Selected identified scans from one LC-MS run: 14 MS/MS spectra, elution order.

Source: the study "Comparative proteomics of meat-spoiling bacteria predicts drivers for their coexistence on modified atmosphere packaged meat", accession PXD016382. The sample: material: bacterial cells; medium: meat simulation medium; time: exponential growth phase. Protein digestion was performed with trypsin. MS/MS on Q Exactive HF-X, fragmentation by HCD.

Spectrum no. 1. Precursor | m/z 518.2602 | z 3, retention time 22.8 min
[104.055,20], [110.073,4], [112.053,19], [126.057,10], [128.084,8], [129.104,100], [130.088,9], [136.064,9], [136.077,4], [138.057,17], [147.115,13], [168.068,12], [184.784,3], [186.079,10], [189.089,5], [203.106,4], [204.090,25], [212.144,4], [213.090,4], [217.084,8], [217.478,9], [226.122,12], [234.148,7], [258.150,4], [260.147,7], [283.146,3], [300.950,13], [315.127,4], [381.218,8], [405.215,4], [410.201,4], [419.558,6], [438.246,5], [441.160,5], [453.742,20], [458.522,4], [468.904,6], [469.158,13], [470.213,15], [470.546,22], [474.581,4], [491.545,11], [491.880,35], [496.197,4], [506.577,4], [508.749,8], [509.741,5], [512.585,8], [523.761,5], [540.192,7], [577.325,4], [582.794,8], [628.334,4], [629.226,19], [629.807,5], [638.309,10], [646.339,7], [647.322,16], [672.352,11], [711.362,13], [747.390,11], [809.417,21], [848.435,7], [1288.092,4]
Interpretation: MKETTNTTQHFSK
Posterior probability: 99%
Competing matches: nothing close
Annotation:
ion	m/z
immonium M	104.055
immonium H	110.073
y1-H2O+	129.104
y1-NH3+	130.088
y1+	147.115
y2+	234.148
b2+	260.147
y3+	381.218
y12+++	474.581
b9-NH3++	509.741
precursor-NH3+++	512.585
y9-NH3++	523.761
y10++	582.794
y5-H2O+	628.334
y11-H2O++	638.309
y5+	646.339
y11++	647.322
y12++	711.362
y6+	747.390
y7+	848.435

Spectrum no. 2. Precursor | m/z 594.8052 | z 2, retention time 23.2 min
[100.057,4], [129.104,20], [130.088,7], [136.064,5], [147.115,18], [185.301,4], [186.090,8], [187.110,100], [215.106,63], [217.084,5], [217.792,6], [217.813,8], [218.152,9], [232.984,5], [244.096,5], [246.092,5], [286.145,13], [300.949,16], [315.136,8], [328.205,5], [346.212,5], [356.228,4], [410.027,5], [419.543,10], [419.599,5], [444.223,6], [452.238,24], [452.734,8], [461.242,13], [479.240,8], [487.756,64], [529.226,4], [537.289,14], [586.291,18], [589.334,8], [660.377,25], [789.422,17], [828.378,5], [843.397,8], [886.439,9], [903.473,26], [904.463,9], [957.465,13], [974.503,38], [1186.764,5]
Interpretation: DVANEAKDQAK
Posterior probability: 99%
Competing matches: nothing close
Annotation:
ion	m/z
y1-H2O+	129.104
y1-NH3+	130.088
y1+	147.115
int(AN)	186.090
a2+	187.110
b2+	215.106
y2+	218.152
int(NE)	244.096
b3+	286.145
int(ANE)	315.136
y3-H2O+	328.205
y3+	346.212
y8++	452.238
y4+	461.242
y9-NH3++	479.240
y9++	487.756
b5+	529.226
y10++	537.289
precursor-NH3++	586.291
y5+	589.334
y6+	660.377
y7+	789.422
b8+	843.397
y8-NH3+	886.439
y8+	903.473
y9-NH3+	957.465
y9+	974.503

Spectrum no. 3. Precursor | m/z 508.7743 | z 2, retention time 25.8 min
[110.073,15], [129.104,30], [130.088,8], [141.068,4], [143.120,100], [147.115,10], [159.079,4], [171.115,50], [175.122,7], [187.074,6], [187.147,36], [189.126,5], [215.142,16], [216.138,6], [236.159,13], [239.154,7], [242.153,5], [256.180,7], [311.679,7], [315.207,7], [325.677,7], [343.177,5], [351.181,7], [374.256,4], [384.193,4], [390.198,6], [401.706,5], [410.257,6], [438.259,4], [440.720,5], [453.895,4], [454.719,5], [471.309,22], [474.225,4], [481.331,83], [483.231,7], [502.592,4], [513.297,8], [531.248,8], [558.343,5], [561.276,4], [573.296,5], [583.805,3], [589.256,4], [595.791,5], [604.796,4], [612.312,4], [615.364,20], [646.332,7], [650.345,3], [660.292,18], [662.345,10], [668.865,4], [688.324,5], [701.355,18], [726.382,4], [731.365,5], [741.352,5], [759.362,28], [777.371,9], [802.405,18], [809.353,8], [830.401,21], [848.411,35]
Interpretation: TITPEEQAK
Posterior probability: 90%
Competing matches: nothing close
Annotation:
ion	m/z
y1-H2O+	129.104
y1-NH3+	130.088
y1+	147.115
a2+	187.147
b2+	215.142
y6++	351.181
y7++	401.706
y6+	701.355
y7+	802.405
Likely co-fragmented peptide: AVADSKEEVA [z=2] - b2+ 171.115, y2+ 189.126, b3+ 242.153, y6+ 662.345, y7+ 777.371, b8+ 830.401, y8+ 848.411

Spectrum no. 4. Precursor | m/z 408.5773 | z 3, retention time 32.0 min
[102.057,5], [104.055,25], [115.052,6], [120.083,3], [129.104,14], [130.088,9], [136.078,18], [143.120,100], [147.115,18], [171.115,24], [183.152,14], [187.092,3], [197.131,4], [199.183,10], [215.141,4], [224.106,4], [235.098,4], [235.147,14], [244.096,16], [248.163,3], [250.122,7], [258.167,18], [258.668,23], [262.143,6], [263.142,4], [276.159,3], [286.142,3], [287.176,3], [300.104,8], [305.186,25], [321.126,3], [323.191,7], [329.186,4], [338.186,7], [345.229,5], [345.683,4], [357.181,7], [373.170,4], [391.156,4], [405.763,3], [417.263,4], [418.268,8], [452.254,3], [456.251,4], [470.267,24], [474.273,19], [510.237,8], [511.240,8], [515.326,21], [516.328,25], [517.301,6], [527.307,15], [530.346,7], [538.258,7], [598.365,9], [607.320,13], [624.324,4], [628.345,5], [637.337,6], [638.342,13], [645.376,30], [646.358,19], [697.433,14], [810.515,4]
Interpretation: AVGGEIVKPPEK
Posterior probability: 99%
Competing matches: nothing close
Annotation:
ion	m/z
immonium E	102.057
y1-H2O+	129.104
y1-NH3+	130.088
a2+	143.120
y1+	147.115
b2+	171.115
int(GGE)	244.096
y2+	276.159
int(GGEI)	357.181
y7++	405.763
y4-H2O+	452.254
y4+	470.267
y10++	527.307
y5+	598.365
y6+	697.433
y7+	810.515

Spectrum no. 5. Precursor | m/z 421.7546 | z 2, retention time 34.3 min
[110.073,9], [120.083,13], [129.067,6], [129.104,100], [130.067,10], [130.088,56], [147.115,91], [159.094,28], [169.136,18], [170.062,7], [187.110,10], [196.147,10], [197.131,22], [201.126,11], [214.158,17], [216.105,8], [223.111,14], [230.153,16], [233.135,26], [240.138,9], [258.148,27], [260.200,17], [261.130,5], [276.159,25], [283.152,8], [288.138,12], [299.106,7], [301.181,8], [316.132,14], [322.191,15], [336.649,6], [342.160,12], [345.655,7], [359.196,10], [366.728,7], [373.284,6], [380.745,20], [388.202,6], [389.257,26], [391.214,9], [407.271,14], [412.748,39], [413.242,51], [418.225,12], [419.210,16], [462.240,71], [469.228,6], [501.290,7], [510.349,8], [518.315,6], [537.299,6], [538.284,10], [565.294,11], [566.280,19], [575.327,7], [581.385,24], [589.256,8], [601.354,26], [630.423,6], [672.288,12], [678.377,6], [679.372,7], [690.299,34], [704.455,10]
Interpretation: QIGHFLK
Posterior probability: 98%
Competing matches: nothing close
Annotation:
ion	m/z
immonium H	110.073
immonium F	120.083
y1-H2O+	129.104
y1-NH3+	130.088
y1+	147.115
a2+	214.158
y2+	260.200
b5-H2O++	283.152
y5++	301.181
int(GHF)	342.160
y3-H2O+	389.257
y3+	407.271
precursor-H2O++	412.748
precursor-NH3++	413.242
b4-H2O+	418.225
b4-NH3+	419.210
b5-H2O+	565.294
b5-NH3+	566.280
y5+	601.354
b6-H2O+	678.377
b6-NH3+	679.372
Likely co-fragmented peptide: TKETDDIWEK [z=3] - b2+ 230.153, y2+ 276.159, b3+ 359.196, y3+ 462.240, y4+ 575.327, b6+ 690.299

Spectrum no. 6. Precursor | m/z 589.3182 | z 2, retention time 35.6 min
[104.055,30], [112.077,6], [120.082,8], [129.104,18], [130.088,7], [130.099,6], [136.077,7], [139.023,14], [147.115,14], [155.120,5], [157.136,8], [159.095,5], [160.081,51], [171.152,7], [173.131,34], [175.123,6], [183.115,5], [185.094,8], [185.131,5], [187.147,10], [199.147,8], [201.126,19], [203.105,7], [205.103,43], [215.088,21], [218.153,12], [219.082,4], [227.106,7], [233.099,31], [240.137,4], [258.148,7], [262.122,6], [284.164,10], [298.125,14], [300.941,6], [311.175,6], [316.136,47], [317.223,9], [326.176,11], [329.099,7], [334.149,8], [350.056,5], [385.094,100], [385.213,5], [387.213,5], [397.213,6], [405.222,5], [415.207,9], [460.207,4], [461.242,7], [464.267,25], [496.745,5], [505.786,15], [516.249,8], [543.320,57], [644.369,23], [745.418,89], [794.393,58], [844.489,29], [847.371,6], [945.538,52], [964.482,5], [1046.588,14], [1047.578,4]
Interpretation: MTTVTTPEVAK
Posterior probability: 99%
Competing matches: nothing close
Annotation:
ion	m/z
immonium M	104.055
y1-H2O+	129.104
y1-NH3+	130.088
y1+	147.115
int(TT-H2O)	185.094
y2-NH3+	201.126
int(TT)	203.105
a2+	205.103
b2-H2O+	215.088
y2+	218.153
int(PE)	227.106
b2+	233.099
b3-H2O+	316.136
y3+	317.223
int(PEV)	326.176
b3+	334.149
int(PEVA)	397.213
b4-H2O+	415.207
y9-H2O++	464.267
y5+	543.320
y6+	644.369
y7+	745.418
y8+	844.489
y9+	945.538
y10+	1046.588

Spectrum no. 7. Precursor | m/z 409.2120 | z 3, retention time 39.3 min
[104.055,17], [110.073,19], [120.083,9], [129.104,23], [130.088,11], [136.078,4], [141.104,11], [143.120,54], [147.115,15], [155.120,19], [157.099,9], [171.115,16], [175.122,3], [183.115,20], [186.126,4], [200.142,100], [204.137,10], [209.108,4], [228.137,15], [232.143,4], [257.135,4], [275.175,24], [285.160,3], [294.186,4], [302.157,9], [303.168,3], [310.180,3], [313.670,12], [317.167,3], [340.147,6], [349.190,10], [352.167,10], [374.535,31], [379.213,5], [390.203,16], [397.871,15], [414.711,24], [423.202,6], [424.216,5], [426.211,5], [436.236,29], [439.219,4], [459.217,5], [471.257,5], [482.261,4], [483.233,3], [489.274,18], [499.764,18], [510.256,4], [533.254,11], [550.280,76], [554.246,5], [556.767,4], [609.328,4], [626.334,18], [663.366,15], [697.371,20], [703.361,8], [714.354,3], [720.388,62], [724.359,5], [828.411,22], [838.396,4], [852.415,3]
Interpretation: LFNHEFQYK
Posterior probability: 90%
Competing matches: nothing close
Annotation:
ion	m/z
immonium H	110.073
immonium F	120.083
y1-H2O+	129.104
y1-NH3+	130.088
immonium Y	136.078
y1+	147.115
y2+	310.180
y6++	426.211
y7++	483.233
y8++	556.767
y5+	714.354
Likely co-fragmented peptide: NIGIMAHVDAGK [z=3] - y2+ 204.137, b2+ 228.137, y3+ 275.175, b3+ 285.160, y4+ 390.203, y5+ 489.274, y6+ 626.334, y7+ 697.371, y8+ 828.411

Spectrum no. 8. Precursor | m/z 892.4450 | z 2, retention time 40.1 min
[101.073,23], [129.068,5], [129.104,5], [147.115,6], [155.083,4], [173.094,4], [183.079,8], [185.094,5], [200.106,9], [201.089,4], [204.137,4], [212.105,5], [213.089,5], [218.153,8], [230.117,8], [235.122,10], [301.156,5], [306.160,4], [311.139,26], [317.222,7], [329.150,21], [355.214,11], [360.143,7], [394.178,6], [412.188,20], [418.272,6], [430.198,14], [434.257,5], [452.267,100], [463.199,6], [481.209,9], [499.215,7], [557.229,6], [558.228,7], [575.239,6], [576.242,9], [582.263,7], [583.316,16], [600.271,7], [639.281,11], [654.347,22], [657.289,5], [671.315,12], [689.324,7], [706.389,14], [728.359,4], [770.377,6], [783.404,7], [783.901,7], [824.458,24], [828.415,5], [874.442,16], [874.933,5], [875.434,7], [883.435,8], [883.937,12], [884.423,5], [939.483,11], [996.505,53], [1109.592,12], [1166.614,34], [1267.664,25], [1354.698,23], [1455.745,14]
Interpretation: EAQTSTGLGDGIAMPHAK
Posterior probability: 99%
Competing matches: nothing close
Annotation:
ion	m/z
immonium Q	101.073
y1-H2O+	129.104
y1+	147.115
a2+	173.094
b2-H2O+	183.079
int(AQ)	200.106
b2+	201.089
int(QT-H2O)	212.105
y2+	218.153
int(QT)	230.117
int(PH)	235.122
a3+	301.156
int(PHA)	306.160
b3-H2O+	311.139
b3+	329.150
y3+	355.214
b4-H2O+	412.188
b4+	430.198
y4-H2O+	434.257
y4+	452.267
b6-H2O+	600.271
y6+	654.347
b7-H2O+	657.289
b8-H2O+	770.377
y16-H2O++	783.404
y16-H2O++ isotope	783.901
y8+	824.458
precursor-H2O++	883.435
precursor-NH3++	883.937
y9+	939.483
y10+	996.505
y11+	1109.592
y12+	1166.614
y13+	1267.664
y14+	1354.698
y15+	1455.745

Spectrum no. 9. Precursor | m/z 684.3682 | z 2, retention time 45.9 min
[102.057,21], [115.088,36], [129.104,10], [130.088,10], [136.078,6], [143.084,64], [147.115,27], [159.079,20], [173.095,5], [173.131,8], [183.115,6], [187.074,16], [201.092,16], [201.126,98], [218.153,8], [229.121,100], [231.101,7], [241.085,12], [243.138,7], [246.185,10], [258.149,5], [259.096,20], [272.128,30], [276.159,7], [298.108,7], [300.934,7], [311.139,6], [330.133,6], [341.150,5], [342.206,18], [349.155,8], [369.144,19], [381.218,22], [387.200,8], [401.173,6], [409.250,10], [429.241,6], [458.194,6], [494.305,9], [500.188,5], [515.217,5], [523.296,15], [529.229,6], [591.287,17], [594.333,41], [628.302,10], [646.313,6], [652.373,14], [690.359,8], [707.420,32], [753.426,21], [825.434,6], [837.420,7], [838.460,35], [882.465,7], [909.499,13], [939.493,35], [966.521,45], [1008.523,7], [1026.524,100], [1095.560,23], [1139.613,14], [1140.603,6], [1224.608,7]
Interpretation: DLISGETGTIYAK
Posterior probability: 99%
Competing matches: nothing close
Annotation:
ion	m/z
immonium E	102.057
y1-H2O+	129.104
y1-NH3+	130.088
immonium Y	136.078
y1+	147.115
int(TG)	159.079
int(GE)	187.074
a2+	201.126
y2+	218.153
b2+	229.121
int(ET)	231.101
int(ISG)	258.149
b3+	342.206
y3+	381.218
b4+	429.241
y4+	494.305
y6+	652.373
y7+	753.426
y8+	882.465
y9+	939.493
y10-H2O+	1008.523
y10+	1026.524
y11+	1139.613
Likely co-fragmented peptide: AAEEGAMIANYVK [z=2] - b2+ 143.084, y2+ 246.185, b3+ 272.128, b4+ 401.173, y3+ 409.250, b5+ 458.194, y4+ 523.296, b6+ 529.229, y5+ 594.333, y6+ 707.420, y7+ 838.460, y8+ 909.499, y9+ 966.521, y10+ 1095.560, y11+ 1224.608

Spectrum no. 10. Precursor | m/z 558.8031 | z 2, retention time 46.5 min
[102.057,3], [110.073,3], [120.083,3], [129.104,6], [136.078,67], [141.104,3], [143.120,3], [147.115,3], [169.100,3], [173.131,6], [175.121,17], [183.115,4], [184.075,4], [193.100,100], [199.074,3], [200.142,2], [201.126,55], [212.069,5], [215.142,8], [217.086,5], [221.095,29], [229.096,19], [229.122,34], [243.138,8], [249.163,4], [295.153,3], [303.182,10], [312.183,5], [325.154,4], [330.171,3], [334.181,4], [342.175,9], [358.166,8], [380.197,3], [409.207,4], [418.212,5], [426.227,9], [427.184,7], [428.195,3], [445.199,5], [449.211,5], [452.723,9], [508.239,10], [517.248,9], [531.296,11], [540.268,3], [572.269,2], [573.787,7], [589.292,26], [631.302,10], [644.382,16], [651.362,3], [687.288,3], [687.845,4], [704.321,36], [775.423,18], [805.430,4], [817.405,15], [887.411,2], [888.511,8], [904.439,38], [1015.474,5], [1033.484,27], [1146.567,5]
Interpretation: NNLMLIDGAR
Posterior probability: 99%
Competing matches: nothing close
Annotation:
ion	m/z
y1+	175.121
b2-NH3+	212.069
b2+	229.096
y3+	303.182
b3-NH3+	325.154
y4+	418.212
y5+	531.296
y6+	644.382
y7+	775.423
y8+	888.511

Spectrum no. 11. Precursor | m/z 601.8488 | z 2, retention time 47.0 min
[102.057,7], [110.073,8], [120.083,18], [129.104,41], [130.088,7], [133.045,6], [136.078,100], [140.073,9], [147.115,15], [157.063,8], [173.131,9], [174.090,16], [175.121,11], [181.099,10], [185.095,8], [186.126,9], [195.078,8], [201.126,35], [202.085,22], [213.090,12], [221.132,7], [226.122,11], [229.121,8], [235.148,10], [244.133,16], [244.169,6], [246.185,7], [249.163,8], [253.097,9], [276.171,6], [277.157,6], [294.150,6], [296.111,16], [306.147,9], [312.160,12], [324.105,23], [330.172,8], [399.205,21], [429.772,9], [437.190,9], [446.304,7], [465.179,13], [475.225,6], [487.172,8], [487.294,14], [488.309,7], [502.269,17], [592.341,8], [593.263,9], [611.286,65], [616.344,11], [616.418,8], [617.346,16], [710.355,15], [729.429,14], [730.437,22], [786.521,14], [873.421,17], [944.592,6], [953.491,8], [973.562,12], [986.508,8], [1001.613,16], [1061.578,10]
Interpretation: NSGGTGLGLSIVK
Posterior probability: 90%
Competing matches: nothing close
Annotation:
ion	m/z
y1-H2O+	129.104
y1-NH3+	130.088
y1+	147.115
a2+	174.090
b2+	202.085
y2+	246.185
y4+	446.304
y6+	616.418
y8+	786.521
y10+	944.592
y11+	1001.613
Likely co-fragmented peptide: ETVYC[+57.0215]YLYVPDHDK [z=3] - b3+ 330.172, y3+ 399.205, y5+ 611.286, y6+ 710.355, y7+ 873.421, y8+ 986.508

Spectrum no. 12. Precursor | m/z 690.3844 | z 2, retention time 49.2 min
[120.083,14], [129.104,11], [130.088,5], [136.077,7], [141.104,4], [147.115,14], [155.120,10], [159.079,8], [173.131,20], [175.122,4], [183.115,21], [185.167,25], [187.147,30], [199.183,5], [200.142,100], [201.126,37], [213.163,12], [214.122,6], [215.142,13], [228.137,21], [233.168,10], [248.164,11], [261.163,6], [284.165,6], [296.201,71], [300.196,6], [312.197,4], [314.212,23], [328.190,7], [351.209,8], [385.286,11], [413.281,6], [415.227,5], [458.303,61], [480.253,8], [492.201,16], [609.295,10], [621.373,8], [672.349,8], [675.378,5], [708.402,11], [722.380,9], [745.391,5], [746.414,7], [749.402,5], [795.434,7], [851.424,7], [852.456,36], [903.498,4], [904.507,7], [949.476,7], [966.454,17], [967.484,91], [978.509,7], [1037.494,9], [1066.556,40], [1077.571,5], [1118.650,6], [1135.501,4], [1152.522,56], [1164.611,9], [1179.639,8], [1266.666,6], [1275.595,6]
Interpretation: LSLVDGSSYPLTK
Posterior probability: 99%
Competing matches: nothing close
Annotation:
ion	m/z
y1-H2O+	129.104
y1-NH3+	130.088
immonium Y	136.077
y1+	147.115
a2+	173.131
b2-H2O+	183.115
int(LV-CO)	185.167
b2+	201.126
int(LV)	213.163
y2+	248.164
b3-H2O+	296.201
int(SLV)	300.196
int(PLT)	312.197
b3+	314.212
int(LVD)	328.190
a4+	385.286
b4+	413.281
int(SLVD)	415.227
y4+	458.303
y5+	621.373
y6+	708.402
y7+	795.434
y8+	852.456
y9-H2O+	949.476
y9+	967.484
y10+	1066.556
y11+	1179.639
y12+	1266.666
Likely co-fragmented peptide: TISVTMAGIEGTAK [z=2] - b2+ 215.142, y7+ 675.378, y8+ 746.414, y10+ 978.509, y11+ 1077.571, y12+ 1164.611

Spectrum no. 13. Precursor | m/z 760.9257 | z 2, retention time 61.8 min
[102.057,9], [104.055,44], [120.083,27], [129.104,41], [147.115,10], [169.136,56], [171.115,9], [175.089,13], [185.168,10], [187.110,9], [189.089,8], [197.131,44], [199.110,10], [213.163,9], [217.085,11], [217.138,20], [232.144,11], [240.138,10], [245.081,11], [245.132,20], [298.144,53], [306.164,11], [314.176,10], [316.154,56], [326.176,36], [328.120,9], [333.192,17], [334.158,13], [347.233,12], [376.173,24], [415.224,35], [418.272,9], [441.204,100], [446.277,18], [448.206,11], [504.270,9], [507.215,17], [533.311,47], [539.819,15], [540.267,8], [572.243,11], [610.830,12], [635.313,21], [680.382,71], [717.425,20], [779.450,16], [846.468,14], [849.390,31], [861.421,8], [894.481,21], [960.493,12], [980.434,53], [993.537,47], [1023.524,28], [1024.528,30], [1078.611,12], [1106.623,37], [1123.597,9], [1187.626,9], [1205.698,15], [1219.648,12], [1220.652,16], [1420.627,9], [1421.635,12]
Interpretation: DSIVIFEGELASLK
Posterior probability: 99%
Competing matches: nothing close
Annotation:
ion	m/z
immonium E	102.057
immonium F	120.083
y1-H2O+	129.104
y1+	147.115
b3-H2O+	298.144
int(ELA)	314.176
b3+	316.154
y3+	347.233
b4+	415.224
y4+	418.272
y7+	717.425
y8+	846.468
y9+	993.537
y10+	1106.623
y11+	1205.698

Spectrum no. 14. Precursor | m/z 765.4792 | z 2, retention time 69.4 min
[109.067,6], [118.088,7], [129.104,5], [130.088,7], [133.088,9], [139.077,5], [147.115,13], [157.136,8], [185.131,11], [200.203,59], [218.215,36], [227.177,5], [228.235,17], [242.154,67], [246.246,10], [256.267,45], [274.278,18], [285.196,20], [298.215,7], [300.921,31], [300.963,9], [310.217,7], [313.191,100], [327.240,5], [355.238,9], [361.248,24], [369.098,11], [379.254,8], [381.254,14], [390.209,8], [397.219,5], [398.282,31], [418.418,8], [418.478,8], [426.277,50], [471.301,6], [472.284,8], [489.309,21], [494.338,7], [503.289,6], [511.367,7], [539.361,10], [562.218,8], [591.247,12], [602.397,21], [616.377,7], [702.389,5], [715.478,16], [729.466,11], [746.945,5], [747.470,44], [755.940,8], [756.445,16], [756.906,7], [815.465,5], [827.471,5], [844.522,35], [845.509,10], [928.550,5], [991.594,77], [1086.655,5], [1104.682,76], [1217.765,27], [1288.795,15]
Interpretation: AGIAILFELIQTLK
Posterior probability: 99%
Competing matches: nothing close
Annotation:
ion	m/z
y1-H2O+	129.104
y1-NH3+	130.088
y1+	147.115
int(IA-CO)	157.136
int(IA)	185.131
int(IL)	227.177
b3+	242.154
a4+	285.196
int(IAI)	298.215
b4+	313.191
int(LIQ)	355.238
y3+	361.248
int(LFE)	390.209
a5+	398.282
b5+	426.277
y4-H2O+	471.301
y4-NH3+	472.284
y4+	489.309
int(ILFE)	503.289
a6+	511.367
b6+	539.361
y5+	602.397
y6+	715.478
y7+	844.522
b9+	928.550
y8+	991.594
y9+	1104.682
y10+	1217.765
y11+	1288.795